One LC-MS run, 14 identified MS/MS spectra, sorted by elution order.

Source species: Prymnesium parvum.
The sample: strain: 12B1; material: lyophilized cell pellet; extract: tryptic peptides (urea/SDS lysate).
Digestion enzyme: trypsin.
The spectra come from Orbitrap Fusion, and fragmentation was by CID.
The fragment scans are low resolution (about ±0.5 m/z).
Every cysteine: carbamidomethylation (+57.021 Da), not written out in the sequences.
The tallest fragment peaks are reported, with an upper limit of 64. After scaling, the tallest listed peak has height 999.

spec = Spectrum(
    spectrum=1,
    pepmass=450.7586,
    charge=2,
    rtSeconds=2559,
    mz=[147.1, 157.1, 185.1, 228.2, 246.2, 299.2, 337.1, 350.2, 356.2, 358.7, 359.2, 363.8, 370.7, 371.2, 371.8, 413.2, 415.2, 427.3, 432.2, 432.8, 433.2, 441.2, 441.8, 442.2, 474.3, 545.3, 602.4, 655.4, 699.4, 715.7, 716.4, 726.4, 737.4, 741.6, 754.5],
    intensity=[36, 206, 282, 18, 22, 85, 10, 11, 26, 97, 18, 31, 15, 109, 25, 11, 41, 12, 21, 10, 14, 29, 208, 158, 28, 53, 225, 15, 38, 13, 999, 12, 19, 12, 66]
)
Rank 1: ALNGADIVK (firm)
Interpreted peaks:
y1: 147.1
a2: 157.1
b2: 185.1
y2: 246.2
b3: 299.2
b4: 356.2
y7^2+: 358.7
y8^2+: 415.2
b5: 427.3
parent-H2O^2+: 441.8
y4: 474.3
y5: 545.3
y6: 602.4
b7: 655.4
y7-NH3: 699.4
y7: 716.4
b8: 754.5

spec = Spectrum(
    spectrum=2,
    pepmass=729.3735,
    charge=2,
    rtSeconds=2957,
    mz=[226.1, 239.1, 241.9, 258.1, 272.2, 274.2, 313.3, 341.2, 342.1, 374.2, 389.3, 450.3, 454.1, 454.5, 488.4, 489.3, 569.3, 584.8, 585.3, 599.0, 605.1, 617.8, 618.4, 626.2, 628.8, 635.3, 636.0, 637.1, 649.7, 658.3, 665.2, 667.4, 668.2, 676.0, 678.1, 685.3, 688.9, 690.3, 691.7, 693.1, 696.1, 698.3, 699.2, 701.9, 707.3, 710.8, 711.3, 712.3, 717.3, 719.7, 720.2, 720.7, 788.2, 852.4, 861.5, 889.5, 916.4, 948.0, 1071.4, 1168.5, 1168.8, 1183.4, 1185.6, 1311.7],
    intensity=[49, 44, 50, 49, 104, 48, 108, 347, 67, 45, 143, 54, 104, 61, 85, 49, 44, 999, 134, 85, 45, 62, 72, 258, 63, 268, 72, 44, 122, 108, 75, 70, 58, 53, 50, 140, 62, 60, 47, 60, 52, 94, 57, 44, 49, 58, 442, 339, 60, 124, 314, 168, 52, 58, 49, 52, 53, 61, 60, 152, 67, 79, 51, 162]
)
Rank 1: STTPPLDQETIQK (firm)
Interpreted peaks:
y2-NH3: 258.1
b3-H2O: 272.2
a6: 569.3
y10^2+: 584.8
y5: 618.4
y11-H2O^2+: 626.2
y11^2+: 635.3
parent-H2O^2+: 720.2
y7: 861.5
y9: 1071.4
y10: 1168.5
b11: 1183.4
b12: 1311.7

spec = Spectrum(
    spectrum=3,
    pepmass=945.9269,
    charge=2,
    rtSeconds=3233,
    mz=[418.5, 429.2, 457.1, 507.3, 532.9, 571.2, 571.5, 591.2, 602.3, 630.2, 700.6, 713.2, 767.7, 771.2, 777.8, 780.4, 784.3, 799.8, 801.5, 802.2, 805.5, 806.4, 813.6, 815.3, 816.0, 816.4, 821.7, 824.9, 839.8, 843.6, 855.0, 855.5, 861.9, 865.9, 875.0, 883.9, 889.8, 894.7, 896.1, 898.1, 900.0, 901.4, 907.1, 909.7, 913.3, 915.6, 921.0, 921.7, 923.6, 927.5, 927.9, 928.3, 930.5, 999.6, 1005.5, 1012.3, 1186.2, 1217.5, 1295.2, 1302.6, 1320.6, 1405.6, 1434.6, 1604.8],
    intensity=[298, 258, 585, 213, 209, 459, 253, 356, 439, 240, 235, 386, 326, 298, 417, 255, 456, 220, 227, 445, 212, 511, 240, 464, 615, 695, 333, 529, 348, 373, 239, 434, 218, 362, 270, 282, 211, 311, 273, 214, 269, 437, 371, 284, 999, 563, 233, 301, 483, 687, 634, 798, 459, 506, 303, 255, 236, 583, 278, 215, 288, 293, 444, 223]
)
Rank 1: AAAGASGGMGGGMSSGINPNAR (good)
Interpreted peaks:
b6: 429.2
y4: 457.1
y5: 571.2
b10-H2O: 713.2
y19^2+: 839.8
y20^2+: 875.0
y13: 1217.5
b17: 1320.6
y15: 1405.6
b18: 1434.6

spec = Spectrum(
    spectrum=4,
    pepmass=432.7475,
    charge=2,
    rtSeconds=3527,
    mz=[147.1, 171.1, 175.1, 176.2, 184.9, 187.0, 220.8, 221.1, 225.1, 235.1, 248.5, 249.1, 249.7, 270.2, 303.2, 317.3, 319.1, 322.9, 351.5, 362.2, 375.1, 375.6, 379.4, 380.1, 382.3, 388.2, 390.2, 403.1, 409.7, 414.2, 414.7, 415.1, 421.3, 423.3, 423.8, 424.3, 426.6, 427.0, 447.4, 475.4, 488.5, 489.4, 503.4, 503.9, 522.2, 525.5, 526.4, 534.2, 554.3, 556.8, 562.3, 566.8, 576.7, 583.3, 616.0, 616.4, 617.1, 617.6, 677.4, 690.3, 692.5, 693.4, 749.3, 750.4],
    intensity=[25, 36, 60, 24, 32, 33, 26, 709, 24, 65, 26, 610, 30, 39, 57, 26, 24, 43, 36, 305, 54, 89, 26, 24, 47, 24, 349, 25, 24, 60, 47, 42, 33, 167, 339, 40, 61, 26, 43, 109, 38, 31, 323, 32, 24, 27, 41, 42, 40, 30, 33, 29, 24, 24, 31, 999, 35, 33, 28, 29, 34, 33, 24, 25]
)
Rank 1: TFLLSQR (firm)
Interpreted peaks:
y1: 175.1
a2: 221.1
b2: 249.1
y2: 303.2
b3: 362.2
y3: 390.2
parent-H2O^2+: 423.8
b4: 475.4
y4: 503.4
b5: 562.3
y5: 616.4
b6: 690.3

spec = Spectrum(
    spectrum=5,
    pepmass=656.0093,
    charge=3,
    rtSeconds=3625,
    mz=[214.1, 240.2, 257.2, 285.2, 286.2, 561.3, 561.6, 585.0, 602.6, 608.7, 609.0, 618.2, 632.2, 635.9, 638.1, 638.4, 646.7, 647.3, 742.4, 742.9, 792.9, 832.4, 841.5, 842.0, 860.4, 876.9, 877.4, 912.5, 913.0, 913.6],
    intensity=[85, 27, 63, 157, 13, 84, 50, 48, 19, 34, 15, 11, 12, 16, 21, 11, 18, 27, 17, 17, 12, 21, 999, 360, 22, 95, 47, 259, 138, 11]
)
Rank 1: AAAAPTGAVADEEKPGLLER (good)
Interpreted peaks:
b3: 214.1
a4: 257.2
b4: 285.2
y16^3+: 561.3
y18^3+: 608.7
y16^2+: 841.5
y17^2+: 876.9
y18^2+: 912.5

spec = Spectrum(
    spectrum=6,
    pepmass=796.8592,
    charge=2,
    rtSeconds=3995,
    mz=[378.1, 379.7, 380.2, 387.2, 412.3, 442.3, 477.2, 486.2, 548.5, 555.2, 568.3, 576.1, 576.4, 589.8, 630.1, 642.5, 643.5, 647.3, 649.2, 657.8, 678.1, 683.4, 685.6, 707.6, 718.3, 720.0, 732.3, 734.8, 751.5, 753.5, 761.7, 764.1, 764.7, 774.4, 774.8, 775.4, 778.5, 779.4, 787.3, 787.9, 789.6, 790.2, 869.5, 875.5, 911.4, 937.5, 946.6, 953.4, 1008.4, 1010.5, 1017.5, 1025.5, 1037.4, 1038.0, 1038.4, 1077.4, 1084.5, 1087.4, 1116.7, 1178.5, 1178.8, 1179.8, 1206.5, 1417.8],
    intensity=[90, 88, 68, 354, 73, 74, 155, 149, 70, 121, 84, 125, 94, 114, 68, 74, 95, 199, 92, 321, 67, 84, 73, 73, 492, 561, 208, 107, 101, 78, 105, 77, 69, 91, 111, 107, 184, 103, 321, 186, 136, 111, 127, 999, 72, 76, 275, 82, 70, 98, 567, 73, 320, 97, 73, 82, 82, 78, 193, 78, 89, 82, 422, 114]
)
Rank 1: CGCVVAAPEYVPDR (firm)
Interpreted peaks:
b3: 378.1
y3: 387.2
b4: 477.2
y4: 486.2
b6: 647.3
b7: 718.3
y6: 778.5
y6 iso1: 779.4
parent-H2O^2+: 787.9
y7: 875.5
y8: 946.6
y9: 1017.5
y10: 1116.7
a11: 1178.5
b11: 1206.5

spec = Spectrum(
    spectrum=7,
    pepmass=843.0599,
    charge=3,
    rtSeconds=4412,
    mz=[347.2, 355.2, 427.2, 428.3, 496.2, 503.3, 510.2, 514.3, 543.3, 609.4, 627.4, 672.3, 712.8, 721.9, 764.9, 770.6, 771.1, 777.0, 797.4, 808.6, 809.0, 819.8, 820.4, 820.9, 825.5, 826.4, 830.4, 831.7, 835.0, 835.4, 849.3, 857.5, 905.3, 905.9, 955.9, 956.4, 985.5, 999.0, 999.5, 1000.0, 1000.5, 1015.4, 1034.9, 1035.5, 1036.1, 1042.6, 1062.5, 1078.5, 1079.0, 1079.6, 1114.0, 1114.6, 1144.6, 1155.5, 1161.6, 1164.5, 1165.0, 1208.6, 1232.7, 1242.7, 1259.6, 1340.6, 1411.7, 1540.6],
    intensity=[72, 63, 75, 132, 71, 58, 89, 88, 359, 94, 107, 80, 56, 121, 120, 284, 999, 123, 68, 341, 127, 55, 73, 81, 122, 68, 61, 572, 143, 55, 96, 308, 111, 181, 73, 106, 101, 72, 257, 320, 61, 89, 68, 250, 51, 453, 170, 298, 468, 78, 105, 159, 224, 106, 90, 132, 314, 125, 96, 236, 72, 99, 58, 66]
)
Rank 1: LSTASASTIGEDEDRGTFADDQLK (good)
Interpreted peaks:
b4-H2O: 355.2
y4: 503.3
y6-NH3: 672.3
y14^2+: 820.4
y16^2+: 905.3
y18^2+: 999.0
y19^2+: 1034.9
y21^2+: 1114.0
y22^2+: 1164.5

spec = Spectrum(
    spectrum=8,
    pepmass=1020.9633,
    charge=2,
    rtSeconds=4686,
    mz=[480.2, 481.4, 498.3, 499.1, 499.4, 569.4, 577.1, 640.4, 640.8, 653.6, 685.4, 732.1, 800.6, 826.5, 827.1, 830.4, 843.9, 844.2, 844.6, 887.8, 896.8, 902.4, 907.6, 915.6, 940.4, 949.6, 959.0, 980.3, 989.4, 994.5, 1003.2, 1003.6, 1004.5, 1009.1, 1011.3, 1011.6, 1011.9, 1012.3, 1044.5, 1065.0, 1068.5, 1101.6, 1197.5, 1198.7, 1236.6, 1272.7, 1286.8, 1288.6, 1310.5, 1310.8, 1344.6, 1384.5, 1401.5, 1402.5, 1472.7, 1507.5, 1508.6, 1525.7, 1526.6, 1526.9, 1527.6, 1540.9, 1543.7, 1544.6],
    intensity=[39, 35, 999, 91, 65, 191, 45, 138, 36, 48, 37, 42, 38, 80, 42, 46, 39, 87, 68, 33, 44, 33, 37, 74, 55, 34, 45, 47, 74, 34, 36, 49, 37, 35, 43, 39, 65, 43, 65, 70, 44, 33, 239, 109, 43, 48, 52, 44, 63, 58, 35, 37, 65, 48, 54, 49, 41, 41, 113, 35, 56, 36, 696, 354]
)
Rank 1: GGLLCDDIGEANGEAAPPER (firm)
Interpreted peaks:
y4-H2O: 480.2
y4: 498.3
y5: 569.4
y6: 640.4
y8: 826.5
b8: 844.2
y9: 940.4
y10-NH3: 994.5
y10: 1011.6
b11: 1101.6
y12 or b12-H2O: 1197.5
b13: 1272.7
y13: 1310.5
b14-NH3: 1384.5
b14: 1401.5
b14 iso1: 1402.5
b15: 1472.7
b16-H2O: 1525.7
b16-NH3: 1526.6
b16: 1543.7
b16 iso1: 1544.6

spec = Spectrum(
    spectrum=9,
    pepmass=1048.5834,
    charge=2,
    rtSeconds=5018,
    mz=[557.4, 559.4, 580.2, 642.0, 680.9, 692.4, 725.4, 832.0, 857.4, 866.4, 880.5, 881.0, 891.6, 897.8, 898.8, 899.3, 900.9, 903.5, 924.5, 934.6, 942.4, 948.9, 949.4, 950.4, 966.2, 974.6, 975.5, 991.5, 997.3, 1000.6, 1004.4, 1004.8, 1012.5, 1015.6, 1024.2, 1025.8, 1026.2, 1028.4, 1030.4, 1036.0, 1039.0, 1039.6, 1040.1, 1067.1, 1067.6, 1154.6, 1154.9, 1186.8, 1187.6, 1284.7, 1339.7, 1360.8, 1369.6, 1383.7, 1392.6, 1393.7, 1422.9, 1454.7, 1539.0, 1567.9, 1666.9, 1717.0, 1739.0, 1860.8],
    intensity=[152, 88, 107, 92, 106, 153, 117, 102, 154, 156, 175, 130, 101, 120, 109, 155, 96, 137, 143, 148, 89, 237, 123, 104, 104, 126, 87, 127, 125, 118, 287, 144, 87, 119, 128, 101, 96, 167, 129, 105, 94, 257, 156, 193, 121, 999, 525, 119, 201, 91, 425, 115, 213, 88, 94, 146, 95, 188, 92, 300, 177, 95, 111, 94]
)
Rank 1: AISSAVLDGKPVTAEQLAAVR (good)
Interpreted peaks:
y12^2+: 642.0
y8: 857.4
b10-H2O: 924.5
b10: 942.4
y11: 1154.6
y13: 1339.7
y14: 1454.7
y15: 1567.9
y16: 1666.9

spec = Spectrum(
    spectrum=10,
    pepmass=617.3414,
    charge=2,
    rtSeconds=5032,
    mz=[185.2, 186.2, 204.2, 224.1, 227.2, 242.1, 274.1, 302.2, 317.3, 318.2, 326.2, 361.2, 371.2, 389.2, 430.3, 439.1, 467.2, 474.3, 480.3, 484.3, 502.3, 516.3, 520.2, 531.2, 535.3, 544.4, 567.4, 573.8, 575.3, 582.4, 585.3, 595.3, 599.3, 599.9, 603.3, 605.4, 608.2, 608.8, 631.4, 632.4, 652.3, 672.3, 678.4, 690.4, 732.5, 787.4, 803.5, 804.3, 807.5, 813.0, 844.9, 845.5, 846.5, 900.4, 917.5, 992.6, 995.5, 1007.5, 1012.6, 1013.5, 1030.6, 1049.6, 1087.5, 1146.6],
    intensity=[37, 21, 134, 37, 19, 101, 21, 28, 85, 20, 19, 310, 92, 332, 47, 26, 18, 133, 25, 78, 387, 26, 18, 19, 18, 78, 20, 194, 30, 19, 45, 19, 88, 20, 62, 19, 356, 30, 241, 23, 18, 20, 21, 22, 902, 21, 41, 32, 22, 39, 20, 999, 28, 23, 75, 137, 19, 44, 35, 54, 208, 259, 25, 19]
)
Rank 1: SPGFITSNLIGK (firm)
Interpreted peaks:
b2: 185.2
y2: 204.2
b3-H2O: 224.1
b3: 242.1
y3: 317.3
a4: 361.2
b4-H2O: 371.2
b4: 389.2
y4: 430.3
a5: 474.3
b5-H2O: 484.3
b5: 502.3
y5: 544.4
y11^2+: 573.8
b6-H2O: 585.3
b6: 603.3
parent-H2O^2+: 608.2
y6: 631.4
y6 iso1: 632.4
b7-H2O: 672.3
b7: 690.4
y7: 732.5
b8-NH3: 787.4
y8: 845.5
y8 iso1: 846.5
b9-NH3: 900.4
b9: 917.5
y9: 992.6
b10-H2O: 1012.6
b10: 1030.6
y10: 1049.6
b11: 1087.5

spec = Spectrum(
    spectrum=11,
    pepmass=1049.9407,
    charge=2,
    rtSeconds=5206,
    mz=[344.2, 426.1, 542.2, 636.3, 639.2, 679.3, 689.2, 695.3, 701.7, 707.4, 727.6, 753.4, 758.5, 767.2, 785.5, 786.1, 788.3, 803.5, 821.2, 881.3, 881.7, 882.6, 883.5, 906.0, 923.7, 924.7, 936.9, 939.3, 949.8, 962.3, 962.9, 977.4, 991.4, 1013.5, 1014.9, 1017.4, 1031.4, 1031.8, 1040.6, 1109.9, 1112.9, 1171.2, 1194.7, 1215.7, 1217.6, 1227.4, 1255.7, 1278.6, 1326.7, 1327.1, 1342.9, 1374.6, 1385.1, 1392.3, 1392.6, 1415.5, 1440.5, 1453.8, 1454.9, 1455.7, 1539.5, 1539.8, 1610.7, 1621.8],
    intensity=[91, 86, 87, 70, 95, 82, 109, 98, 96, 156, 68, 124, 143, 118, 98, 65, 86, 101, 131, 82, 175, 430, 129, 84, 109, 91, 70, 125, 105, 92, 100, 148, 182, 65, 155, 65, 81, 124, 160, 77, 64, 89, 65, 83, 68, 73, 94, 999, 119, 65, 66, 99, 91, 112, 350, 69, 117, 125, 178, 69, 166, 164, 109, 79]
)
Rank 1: AESGGSAFNPELDEEFEDR (good)
Interpreted peaks:
b7-H2O: 542.2
a8: 679.3
b8-H2O: 689.2
y5: 695.3
b8: 707.4
b9-H2O: 803.5
b9: 821.2
y7: 939.3
y10: 1278.6
y11-H2O: 1374.6
y11: 1392.6
y12: 1539.5
y13: 1610.7

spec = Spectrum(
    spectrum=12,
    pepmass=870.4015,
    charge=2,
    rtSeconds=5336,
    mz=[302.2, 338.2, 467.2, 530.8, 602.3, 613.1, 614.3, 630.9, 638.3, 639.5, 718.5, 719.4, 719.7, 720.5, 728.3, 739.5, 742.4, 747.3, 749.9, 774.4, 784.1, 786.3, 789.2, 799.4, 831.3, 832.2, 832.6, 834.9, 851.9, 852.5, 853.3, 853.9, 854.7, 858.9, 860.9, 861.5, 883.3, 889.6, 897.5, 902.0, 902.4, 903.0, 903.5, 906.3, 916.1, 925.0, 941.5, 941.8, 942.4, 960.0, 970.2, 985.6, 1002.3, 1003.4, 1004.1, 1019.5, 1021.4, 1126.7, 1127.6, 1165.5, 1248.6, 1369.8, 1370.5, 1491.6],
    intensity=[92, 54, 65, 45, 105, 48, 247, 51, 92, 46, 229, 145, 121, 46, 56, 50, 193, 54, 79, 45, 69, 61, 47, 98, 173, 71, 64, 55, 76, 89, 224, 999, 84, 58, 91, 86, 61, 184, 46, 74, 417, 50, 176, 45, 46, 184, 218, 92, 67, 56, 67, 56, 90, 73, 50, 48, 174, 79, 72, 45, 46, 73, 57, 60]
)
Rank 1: GLAQQDDAPMVFEYR (good)
Interpreted peaks:
y2: 338.2
y3: 467.2
y4: 614.3
b7: 728.3
y12^2+: 749.9
b8: 799.4
parent-H2O^2+: 861.5
y7: 941.5
y11: 1370.5

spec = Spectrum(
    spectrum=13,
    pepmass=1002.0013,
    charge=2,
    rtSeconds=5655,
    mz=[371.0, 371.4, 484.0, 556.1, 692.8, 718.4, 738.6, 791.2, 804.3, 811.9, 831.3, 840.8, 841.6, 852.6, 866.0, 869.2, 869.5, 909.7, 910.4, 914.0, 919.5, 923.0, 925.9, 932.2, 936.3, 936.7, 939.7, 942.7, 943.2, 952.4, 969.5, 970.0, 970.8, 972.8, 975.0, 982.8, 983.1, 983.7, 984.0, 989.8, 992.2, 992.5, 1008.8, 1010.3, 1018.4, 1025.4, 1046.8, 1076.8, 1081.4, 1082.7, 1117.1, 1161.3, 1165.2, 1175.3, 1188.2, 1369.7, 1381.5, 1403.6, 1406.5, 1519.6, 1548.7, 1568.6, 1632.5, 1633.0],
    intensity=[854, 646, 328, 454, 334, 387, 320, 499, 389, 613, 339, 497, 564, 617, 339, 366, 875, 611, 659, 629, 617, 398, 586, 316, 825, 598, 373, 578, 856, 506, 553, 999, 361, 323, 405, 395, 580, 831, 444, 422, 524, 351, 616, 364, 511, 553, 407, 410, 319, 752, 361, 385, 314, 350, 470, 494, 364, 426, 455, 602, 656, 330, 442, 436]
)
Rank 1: ICAECSSLNVSANLLPVR (good)
Interpreted peaks:
y3: 371.0
y8: 869.5
y10: 1082.7
y13: 1369.7
b13: 1406.5
b14: 1519.6

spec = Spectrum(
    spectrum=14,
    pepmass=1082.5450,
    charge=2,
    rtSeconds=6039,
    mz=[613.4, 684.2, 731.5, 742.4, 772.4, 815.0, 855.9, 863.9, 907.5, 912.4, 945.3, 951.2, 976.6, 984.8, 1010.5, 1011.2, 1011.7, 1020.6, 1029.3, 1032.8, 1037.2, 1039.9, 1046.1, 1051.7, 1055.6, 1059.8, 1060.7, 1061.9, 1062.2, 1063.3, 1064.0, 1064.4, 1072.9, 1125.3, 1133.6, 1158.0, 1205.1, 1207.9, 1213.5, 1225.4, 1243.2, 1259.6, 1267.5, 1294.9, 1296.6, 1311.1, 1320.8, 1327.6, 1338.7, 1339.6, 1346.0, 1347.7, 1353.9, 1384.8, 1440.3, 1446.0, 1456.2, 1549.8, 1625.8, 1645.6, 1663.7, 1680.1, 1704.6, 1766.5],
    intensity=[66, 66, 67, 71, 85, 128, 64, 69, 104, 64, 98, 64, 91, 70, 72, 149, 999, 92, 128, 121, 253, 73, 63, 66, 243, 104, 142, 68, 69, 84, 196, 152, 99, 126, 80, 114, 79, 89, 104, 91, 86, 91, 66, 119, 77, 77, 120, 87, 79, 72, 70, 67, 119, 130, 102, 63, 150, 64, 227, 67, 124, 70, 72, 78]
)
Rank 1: AAPPSDPSLDLADALSAAPAASR (good)
Interpreted peaks:
b10: 951.2
y21^2+: 1011.7
y11: 1029.3
b11: 1064.4
y13: 1213.5
y17: 1625.8
b18-H2O: 1645.6
b18: 1663.7